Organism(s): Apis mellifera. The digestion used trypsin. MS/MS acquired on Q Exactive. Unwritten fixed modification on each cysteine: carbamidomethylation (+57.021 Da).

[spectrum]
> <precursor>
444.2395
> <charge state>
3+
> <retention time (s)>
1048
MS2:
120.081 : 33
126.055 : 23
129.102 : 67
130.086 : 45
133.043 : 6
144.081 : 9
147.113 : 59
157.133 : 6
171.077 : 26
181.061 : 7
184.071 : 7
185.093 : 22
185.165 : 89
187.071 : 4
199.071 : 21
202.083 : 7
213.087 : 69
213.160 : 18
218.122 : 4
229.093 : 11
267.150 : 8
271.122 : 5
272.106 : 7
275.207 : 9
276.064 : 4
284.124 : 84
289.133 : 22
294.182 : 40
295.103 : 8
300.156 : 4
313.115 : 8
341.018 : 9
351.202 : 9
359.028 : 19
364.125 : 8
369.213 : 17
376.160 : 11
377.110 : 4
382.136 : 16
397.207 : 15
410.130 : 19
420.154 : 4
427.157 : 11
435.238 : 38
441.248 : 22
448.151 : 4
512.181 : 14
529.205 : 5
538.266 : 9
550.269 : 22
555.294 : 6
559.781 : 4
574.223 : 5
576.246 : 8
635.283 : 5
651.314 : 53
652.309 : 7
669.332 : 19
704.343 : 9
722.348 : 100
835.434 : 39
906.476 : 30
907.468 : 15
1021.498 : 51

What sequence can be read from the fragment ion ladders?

Precursor at m/z 444.2395 and 3+, hence neutral mass 1329.697 Da.

y ions: C-terminus first, starting mass water plus a proton (19.018):
y1 147.113: +128.095 = K
y2 275.207: +128.094 = K
y3 435.238: +160.031 = C(+57.02)
y4 550.269: +115.031 = D
y5 651.314: +101.045 = T
y6 722.348: +71.034 = A
y7 835.434: +113.086 = L/I
y8 906.476: +71.042 = A
y9 1021.498: +115.022 = D
From the final y ion to the full peptide (MH+): 309.21 = residues not identified by this step

That gives [309.21]DALATDCKK; these steps do not settle the rest. Mass does not tell L from I, so L stands for either.

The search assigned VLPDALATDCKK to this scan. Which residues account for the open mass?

309.21: VLP, 309.205 by calculation
Total: 1329.696 Da calculated, 1329.697 Da from the precursor.

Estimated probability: 99%
Identified fragments: y1-H2O+ = 129.102; y1-NH3+ = 130.086; immonium C(cam) = 133.043; y1+ = 147.113; internal-PD-CO = 185.093; a2+ = 185.165; internal-DA = 187.071; internal-PD = 213.087; b2+ = 213.160; y3++ = 218.122; y2+ = 275.207; internal-DC = 276.064; internal-PDA = 284.124; internal-CK = 289.133; internal-DAL = 300.156; internal-TDC = 377.110; internal-LPDA = 397.207; y3+ = 435.238; internal-ATDC = 448.151; y4+ = 550.269; y10++ = 559.781; y5+ = 651.314; y6-H2O+ = 704.343; y6+ = 722.348; y7+ = 835.434; y8+ = 906.476; y9+ = 1021.498